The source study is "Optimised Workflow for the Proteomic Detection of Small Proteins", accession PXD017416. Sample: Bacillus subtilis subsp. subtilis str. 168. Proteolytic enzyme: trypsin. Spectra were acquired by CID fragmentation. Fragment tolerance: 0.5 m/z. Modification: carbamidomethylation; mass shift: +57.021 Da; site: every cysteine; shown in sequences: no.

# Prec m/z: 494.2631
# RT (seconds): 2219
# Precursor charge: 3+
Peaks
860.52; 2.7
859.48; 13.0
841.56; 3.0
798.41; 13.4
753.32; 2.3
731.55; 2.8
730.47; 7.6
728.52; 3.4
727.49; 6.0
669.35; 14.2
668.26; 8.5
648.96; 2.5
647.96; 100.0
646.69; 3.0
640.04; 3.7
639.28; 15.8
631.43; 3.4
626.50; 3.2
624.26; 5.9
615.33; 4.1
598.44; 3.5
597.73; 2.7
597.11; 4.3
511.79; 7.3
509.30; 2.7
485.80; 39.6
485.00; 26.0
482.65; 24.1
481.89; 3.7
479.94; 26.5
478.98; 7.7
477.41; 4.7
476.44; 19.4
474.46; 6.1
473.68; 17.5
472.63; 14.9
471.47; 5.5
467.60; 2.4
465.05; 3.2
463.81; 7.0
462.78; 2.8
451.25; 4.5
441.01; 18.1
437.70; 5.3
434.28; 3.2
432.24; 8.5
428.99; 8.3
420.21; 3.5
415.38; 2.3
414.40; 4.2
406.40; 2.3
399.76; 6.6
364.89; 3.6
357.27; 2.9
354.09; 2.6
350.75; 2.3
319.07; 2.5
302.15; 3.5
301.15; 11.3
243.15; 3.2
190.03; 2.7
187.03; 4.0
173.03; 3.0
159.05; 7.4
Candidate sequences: {"SVTK(carb)RIEDAYQK": 0.85}
Elemental formula: C63H105N19O22; Calculated monoisotopic mass: 1479.7682 Da; Error: -0.5 ppm; Intensity explained: 28%; Bond coverage: 7 of 11; Organism: Bacillus subtilis; Order not fixed by the main ion series: S1-V2, T3-K4, A9-Q11
Marked peaks: 509.30 (y4); 624.26 (y5); 753.32 (y6); 511.79 (y8++); 647.96 (y10++); 432.24 (y10+++); 187.03 (b2); 615.33 (b5); 668.26 (b11++); 639.28 (y10-NH3++ or y10-H2O++)